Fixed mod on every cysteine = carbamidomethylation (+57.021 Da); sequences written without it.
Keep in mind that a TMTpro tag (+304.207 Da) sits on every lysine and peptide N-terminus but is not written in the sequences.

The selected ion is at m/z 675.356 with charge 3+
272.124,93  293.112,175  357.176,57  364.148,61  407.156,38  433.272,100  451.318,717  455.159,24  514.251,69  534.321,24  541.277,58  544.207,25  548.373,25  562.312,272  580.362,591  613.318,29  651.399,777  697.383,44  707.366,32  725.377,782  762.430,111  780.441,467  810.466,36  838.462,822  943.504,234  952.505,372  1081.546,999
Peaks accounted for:
| m/z | ion |
|---|---|
| 451.318 | y1 |
| 580.362 | y2 |
| 651.399 | y3 |
| 780.441 | y4 |
| 943.504 | y5 |
| 433.272 | b1 |
| 562.312 | b2 |
| 725.377 | b3 |
| 838.462 | b4 |
| 952.505 | b5 |
| 1081.546 | b6 |
| 762.430 | y4-H2O |
| 707.366 | b3-H2O |
| 534.321 | a2 |
| 697.383 | a3 |
| 810.466 | a4 |
| 293.112 | int EY |
| 357.176 | int LNE |
| 364.148 | int YEA |
| 407.156 | int NEY |
Plausible peptides:
1. QEYLNEYEAEK, probability 99%
Chemical formula: C78[13C]14H140N16[15N]4O30 | Matched intensity: 95% | Protein match: SWI/SNF-related matrix-associated actin-dependent regulator of chromatin subfamily E member 1 (SMARCE1, Q969G3) | Protein positions: 113-123 | Protein's organism: Homo sapiens | Precursor neutral mass: 2023.046 Da | Order not fixed by the main ion series: none

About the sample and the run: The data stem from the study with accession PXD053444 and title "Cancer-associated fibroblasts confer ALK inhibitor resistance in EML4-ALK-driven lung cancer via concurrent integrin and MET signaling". This sample is of Homo sapiens origin. Conditions of this sample: run type: fraction series; extract: whole proteome (no phospho-enrichment); tmt channels: vehicle (DMSO) or ALK inhibitor (AL1), monoculture or coculture with fibroblasts, 4 replicates each; fraction: 07. The digesting enzyme was trypsin. For these measurements the instrument was Q Exactive.